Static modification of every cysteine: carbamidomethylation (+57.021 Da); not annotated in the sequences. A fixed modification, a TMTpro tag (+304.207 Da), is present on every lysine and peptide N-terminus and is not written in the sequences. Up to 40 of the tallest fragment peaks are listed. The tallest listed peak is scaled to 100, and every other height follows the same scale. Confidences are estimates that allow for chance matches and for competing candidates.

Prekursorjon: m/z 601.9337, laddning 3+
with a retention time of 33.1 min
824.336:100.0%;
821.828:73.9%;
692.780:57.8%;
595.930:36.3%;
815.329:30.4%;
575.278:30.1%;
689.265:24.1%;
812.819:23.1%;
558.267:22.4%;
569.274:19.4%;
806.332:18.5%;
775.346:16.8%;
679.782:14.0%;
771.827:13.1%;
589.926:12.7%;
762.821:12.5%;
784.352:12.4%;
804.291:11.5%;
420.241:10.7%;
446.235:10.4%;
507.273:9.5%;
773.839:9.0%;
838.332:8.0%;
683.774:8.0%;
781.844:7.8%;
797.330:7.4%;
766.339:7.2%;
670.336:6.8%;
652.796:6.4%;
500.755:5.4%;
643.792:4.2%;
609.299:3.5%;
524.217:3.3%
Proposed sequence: DSYSSRDY(ph)PSSR
Reliability: secure
PTMs: phosphorylation on Y8; Matched intensity: 45%; Bond coverage: 8 of 11; Neutral mass: 1802.779 Da; Residues the ladder does not order: S5-R6, P9-S10, S11-R12
Fragment matches: y4 = 446.235, y5 +Y(ph) = 689.265, y6 +D = 804.291, y8++ +SR = 524.217, y11++ +SYS = 692.780, b1 +D = 420.241, b2 +S = 507.273, b3 +Y = 670.336, b6++ +SSR = 500.755, b7++ +D = 558.267, b8++ +Y(ph) = 679.782, b10++ +PS = 771.827, y11-H2O++ = 683.774, b10-H2O++ = 762.821, b11-H2O++ = 806.332, p-H3PO4+++ = 569.274, p-H2O+++ = 595.930

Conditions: Sample organism: Homo sapiens. Sample conditions: strain: NCI-H358; material: cells; mixed: parental and AMG510-resistant cells, untreated or AMG510-treated, 3 replicates each. Proteins were cut into peptides with trypsin. Spectrometer: Q Exactive.